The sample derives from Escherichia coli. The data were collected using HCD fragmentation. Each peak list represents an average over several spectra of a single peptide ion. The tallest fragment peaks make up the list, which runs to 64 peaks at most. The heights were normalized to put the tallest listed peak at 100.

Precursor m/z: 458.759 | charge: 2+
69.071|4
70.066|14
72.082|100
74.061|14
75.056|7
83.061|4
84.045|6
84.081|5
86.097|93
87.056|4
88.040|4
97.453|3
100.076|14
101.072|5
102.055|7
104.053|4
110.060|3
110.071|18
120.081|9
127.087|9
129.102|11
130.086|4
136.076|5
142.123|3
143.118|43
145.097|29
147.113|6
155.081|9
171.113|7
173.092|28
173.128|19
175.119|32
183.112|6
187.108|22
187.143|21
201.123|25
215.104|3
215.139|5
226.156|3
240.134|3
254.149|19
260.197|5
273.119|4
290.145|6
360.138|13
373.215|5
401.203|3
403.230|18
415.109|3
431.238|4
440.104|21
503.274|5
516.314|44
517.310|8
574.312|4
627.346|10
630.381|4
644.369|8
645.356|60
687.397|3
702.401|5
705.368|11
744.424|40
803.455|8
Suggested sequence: ATVELLN[Deamidated]R 99%
Monoisotopic mass: 915.5025 Da; Residues whose order the peaks leave open: A1-T2
Ion assignments: 72.082 (imm. V); 74.061 (imm. T); 84.045 (imm. E-18); 86.097 (imm. L/I); 102.055 (imm. E); 145.097 (a2); 155.081 (b2-18); 173.092 (b2); 173.128 (int(TV-28)); 175.119 (y1); 183.112 (int(TV-18)); 201.123 (int(TV)); 254.149 (b3-18); 273.119 (y2-17); 290.145 (y2); 401.203 (b4); 403.230 (y3); 516.314 (y4); 517.310 (y4 iso1); 627.346 (y5-18); 645.356 (y5); 744.424 (y6)